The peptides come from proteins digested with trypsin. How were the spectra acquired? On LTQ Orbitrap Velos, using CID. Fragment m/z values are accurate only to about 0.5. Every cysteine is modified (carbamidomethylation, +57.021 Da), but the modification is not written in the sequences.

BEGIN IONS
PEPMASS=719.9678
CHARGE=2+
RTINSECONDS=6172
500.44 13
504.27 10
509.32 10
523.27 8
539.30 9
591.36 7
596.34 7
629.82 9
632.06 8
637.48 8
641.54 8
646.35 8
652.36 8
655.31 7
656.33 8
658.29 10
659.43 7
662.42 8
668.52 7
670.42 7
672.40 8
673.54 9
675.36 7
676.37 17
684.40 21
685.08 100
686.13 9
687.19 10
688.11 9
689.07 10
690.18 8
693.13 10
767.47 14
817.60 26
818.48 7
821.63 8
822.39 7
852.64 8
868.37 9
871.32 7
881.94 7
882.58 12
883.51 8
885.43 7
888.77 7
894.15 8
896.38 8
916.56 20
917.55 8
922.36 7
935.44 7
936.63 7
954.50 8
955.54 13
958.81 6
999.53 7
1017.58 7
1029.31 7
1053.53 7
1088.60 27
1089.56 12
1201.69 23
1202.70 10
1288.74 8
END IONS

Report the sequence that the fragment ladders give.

Precursor record: m/z 719.9678 | charge 2+ | neutral mass 1437.921 Da.

b series read N-terminus first; origin at a proton (1.007):
b 504.27: +503.26 = an open gap
b 591.36: +87.09 = S
b 817.60: +226.24 = a gap that could be E + P, or L/I + L/I
b 916.56: +98.96 = V
b 1017.58: +101.02 = T
b 1088.60: +71.02 = A
b 1201.69: +113.09 = L/I
b 1288.74: +87.05 = S
From the last b ion to the whole peptide (MH+ - H2O): 132.18 = an open gap

Sequence with mass gaps: {503.26}S{226.24}VTALS{132.18}. Leu and Ile weigh the same, so both are written L.

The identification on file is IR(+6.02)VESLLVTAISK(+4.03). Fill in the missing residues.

503.26 Da is IR(+6.02)VE, whose residues add up to 503.316.
226.24 Da is LL, whose residues add up to 226.168.
132.18 Da is K(+4.03), whose residues add up to 132.120.
Calculated mass 1437.916 Da; observed 1437.921 Da.

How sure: secure
Fragment ions: 504.27: b4, 509.32: b9++, 523.27: y5, 591.36: b5, 676.37: a6, 817.60: b7, 818.48: b7 iso1, 916.56: b8, 999.53: b9-H2O, 1017.58: b9, 1088.60: b10, 1089.56: b10 iso1, 1201.69: b11, 1202.70: b11 iso1, 1288.74: b12